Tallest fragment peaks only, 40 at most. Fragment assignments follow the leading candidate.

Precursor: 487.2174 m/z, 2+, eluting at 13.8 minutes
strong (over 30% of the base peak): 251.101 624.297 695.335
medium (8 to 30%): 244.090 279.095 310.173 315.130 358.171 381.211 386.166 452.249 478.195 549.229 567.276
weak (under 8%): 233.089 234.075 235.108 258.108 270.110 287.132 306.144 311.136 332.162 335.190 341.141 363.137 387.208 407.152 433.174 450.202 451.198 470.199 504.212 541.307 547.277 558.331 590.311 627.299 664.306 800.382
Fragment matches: y2 +YK 310.173 | y3 +A 381.211 | y4 +A 452.249 | y5 +D 567.276 | y6 +G 624.297 | y7 +A 695.335 | b2 +DY 279.095 | b4 +AG 407.152 | a2 251.101 | internal YA 235.108 | internal AGD 244.090 | internal DAA 258.108 | internal AAY 306.144 | internal AGDA 315.130
Proposed sequence: DYAGDAAYK
Chance of being right: 99%
Not ruled out: n/a
Mods: none | Calculated mass: 972.4189 Da | Mass error: +1.4 ppm | Matched intensity: 76% | Cleavages seen: 6 of 8 | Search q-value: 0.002 | Protein match: Embryonic protein DC-8-like (LOC101509550, A0A1S2YPX2) | Species: Cicer arietinum | Measured neutral mass: 972.420 Da | Order not fixed by the main ion series: D1-Y2, Y8-K9

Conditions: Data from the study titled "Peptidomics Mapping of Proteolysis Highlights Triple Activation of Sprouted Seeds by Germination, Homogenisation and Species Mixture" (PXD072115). Tandem mass spectra were obtained on timsTOF Pro.